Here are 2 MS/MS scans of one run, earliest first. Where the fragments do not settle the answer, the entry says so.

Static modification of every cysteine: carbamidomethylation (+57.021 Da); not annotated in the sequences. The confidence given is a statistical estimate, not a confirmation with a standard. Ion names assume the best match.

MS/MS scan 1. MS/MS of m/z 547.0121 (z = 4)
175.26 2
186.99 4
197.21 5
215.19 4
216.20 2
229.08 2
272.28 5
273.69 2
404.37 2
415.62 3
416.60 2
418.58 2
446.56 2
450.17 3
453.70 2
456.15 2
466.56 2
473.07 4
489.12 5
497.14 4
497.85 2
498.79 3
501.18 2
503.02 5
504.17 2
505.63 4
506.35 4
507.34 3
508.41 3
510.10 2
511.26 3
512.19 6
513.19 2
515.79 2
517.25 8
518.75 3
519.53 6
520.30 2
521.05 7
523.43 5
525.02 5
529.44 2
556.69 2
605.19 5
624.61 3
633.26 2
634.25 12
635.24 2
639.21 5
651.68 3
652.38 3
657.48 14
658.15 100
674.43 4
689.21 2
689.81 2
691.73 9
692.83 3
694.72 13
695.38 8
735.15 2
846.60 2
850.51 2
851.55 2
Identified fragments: no assignments
Proposed peptide: no peptide assigned

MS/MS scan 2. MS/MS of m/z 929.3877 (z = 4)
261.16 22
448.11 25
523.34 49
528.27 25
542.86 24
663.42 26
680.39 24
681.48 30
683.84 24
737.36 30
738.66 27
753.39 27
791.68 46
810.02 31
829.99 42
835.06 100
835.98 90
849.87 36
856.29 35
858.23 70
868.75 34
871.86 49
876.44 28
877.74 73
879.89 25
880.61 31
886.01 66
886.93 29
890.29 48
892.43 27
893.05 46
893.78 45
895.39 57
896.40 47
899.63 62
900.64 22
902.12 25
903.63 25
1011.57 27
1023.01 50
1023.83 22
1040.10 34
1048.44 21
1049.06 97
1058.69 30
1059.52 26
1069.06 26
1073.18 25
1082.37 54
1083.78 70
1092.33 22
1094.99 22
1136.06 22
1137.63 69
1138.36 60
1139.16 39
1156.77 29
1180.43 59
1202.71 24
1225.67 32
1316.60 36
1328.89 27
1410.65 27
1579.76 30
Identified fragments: no assignments
Proposed peptide: no reliable match

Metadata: The analysed material came from Homo sapiens. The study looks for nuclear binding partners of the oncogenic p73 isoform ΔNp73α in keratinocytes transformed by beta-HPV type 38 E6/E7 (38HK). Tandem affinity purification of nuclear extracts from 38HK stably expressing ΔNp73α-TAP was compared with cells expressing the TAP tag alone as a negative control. Conditions of this sample: strain: 38HK (HPV38 E6/E7-transformed keratinocytes); material: nuclear protein extract; extract: tandem affinity purification (IgG then calmodulin). The protease here was trypsin. The instrument in this experiment was LTQ Orbitrap Elite; ions were fragmented by CID. Fragment masses are of low resolution, good to about 0.5 m/z.